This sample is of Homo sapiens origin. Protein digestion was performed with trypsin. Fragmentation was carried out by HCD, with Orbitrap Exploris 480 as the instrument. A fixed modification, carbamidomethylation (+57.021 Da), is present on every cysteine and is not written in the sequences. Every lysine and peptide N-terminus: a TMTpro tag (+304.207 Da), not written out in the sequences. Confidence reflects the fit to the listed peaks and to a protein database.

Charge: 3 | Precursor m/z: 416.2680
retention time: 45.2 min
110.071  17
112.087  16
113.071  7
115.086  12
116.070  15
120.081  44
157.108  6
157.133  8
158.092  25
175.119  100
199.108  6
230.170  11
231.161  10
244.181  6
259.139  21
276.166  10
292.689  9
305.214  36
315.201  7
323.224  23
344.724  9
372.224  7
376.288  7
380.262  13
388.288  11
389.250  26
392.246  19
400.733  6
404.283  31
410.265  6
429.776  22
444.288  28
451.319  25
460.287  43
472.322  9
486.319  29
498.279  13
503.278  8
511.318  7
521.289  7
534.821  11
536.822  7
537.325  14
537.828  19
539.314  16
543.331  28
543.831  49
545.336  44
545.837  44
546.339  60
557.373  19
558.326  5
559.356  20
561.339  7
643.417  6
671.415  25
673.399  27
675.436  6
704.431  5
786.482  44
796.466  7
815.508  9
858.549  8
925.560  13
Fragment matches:
175.119,y_1 +R
276.166,y_2 +T
389.250,y_3 +L
460.287,y_4 +A
559.356,y_5 +V
673.399,y_6 +N
786.482,y_7 +L
231.161,b_1++ +R
344.724,b_3++ +LN
858.549,b_5 +VA
429.776,b_5++
486.319,b_6++ +L
157.108,y_1-H2O
158.092,y_1-NH3
259.139,y_2-NH3
372.224,y_3-NH3
557.373,b_2-NH3
671.415,b_3-NH3
410.265,precursor-H2O+++
112.087,imm R-NH3
305.214,intact tag
Proposed peptide: RLNVALTR, 90%; RLNVAITR, 10%
The I/L forms fit the peaks equally well.
Mods: only the fixed ones; Elemental formula: C48[13C]7H100N16[15N]2O14